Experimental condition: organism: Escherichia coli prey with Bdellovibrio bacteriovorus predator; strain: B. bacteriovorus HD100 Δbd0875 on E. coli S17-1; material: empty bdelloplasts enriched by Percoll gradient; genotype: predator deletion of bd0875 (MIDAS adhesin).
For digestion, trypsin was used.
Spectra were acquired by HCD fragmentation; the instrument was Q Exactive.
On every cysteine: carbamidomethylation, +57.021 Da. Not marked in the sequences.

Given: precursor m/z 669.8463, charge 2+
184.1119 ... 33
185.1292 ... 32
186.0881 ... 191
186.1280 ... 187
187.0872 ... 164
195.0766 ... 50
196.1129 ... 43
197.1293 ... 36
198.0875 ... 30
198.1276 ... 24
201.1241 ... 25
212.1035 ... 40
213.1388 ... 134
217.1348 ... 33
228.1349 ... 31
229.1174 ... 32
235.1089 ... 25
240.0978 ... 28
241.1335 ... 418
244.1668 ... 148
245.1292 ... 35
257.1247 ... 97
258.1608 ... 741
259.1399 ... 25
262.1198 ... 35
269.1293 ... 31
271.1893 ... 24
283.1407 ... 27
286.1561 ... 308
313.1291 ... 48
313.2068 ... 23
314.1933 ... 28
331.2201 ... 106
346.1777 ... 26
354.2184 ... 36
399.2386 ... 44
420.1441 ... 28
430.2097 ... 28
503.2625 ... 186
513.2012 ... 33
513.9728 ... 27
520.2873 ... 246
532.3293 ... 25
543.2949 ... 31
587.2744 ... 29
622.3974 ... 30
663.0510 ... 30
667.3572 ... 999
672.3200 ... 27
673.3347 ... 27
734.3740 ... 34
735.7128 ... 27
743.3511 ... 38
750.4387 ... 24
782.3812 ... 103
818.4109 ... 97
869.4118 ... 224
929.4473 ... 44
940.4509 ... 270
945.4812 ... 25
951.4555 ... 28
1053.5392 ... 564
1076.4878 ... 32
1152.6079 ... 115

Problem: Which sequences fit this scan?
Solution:
* WVLASDFPFTR [confident]

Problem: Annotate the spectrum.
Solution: 520.2873 is y4, 667.3572 is y5, 782.3812 is y6, 869.4118 is y7, 940.4509 is y8, 1053.5392 is y9, 1152.6079 is y10, 286.1561 is b2, 399.2386 is b3, 259.1399 is y2-NH3, 503.2625 is y4-NH3, 258.1608 is a2, 185.1292 is int. LA, 217.1348 is int. FP-CO, 245.1292 is int. FP, 346.1777 is int. PFT

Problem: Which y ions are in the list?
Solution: y4, y5, y6, y7, y8, y9 and y10.

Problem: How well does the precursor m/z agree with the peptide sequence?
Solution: From the calculated m/z, 669.8457, an error of +0.9 ppm follows.

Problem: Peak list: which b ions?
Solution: b2 and b3.

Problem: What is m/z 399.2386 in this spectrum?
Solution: m/z 399.2386 is due to b3, that is, the first 3 residues (WVL), charge 1+.